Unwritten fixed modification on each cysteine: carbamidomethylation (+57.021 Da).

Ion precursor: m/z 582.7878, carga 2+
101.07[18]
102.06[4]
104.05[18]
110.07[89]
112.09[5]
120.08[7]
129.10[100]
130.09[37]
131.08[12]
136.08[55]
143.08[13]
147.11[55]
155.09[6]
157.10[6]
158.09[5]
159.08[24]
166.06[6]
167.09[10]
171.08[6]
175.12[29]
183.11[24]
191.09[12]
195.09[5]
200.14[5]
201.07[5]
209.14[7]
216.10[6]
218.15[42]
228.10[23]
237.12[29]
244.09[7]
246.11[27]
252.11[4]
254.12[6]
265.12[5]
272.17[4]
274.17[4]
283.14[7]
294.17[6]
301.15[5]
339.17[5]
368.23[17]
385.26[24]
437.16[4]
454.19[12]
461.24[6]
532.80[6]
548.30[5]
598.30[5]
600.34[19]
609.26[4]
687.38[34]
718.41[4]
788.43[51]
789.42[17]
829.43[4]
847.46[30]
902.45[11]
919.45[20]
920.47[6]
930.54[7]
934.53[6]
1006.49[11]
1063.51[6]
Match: TGSMTSSQPLR
Estimated confidence: 0.99
Next best: none close
Error: +0.5 ppm
Matched intensity: 34%
Bonds covered: 8 of 10
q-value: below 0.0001
Source protein: Autophagy-related protein 3 (apg-3, Q7SDY2)
Precursor neutral mass: 1163.561 Da
Residues the ladder does not order: S7-Q8, P9-L10
Annotation: 101.07 immonium Q, 104.05 immonium M, 112.09 immonium R-NH3, 131.08 a2+, 158.09 y1-NH3+, 159.08 b2+, 175.12 y1+, 228.10 b3-H2O+, 246.11 b3+, 368.23 y3-NH3+, 385.26 y3+, 600.34 y5+, 687.38 y6+, 788.43 y7+, 902.45 y8-NH3+, 919.45 y8+, 1006.49 y9+, 1063.51 y10+

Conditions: The sample analysed here came from Neurospora crassa. Conditions of this sample: strain: FGSC 2489; genotype: wild type; medium: Vogel's salts, pre-grown on 2% sucrose; treatment: cellobiose; dose: 0.5%; time: 2 minute. Protease used: trypsin. Which instrument? Q Exactive.